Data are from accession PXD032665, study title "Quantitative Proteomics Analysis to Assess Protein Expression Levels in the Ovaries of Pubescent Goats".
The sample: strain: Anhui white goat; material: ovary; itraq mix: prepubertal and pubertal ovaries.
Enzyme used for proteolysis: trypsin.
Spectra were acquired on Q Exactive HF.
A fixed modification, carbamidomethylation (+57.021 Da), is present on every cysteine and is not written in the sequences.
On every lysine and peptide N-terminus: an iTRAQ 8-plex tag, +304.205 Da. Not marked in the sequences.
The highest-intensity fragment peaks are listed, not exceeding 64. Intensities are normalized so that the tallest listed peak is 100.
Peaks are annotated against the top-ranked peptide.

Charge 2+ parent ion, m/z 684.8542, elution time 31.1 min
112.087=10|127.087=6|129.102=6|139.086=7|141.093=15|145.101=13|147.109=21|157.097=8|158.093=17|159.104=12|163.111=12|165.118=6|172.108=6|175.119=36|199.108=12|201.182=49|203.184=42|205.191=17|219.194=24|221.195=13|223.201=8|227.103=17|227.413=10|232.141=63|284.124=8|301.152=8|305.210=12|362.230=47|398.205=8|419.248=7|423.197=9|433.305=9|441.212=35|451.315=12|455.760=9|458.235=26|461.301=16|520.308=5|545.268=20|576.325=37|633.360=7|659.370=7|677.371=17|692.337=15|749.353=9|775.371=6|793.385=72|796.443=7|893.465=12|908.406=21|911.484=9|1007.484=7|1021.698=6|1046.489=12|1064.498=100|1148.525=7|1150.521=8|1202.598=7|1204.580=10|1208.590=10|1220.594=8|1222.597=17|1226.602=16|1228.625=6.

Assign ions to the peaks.
- y7, 793.385
- y2, 232.141
- b1, 362.230
- b3, 576.325
- y1, 175.119
- y4-NH3, 441.212
- y4, 458.235
- y8, 908.406
- y5, 545.268
- PE internal, 227.103
- y1-NH3, 158.093
- b4, 677.371
- b2, 461.301
- y6, 692.337
- PE-CO internal, 199.108
- intact tag, 305.210
- b6-H2O, 893.465
- immonium R-NH3, 112.087
- a2, 433.305
- b6, 911.484
- PEG internal, 284.124
- y9, 1007.484
- b4-H2O, 659.370
- y7-H2O, 775.371

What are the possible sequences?
GVN(deam)TFSPEGR (prob. 99%)

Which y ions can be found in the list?
y1, y2, y4, y5, y6, y7, y8 and y9.

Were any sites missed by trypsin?
No.

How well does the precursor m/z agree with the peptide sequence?
We calculate m/z 684.8567, so the error is -3.6 ppm.

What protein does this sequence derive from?
Proteasome subunit alpha type (PSMA5, A0A452DZK5), residues 11 to 20.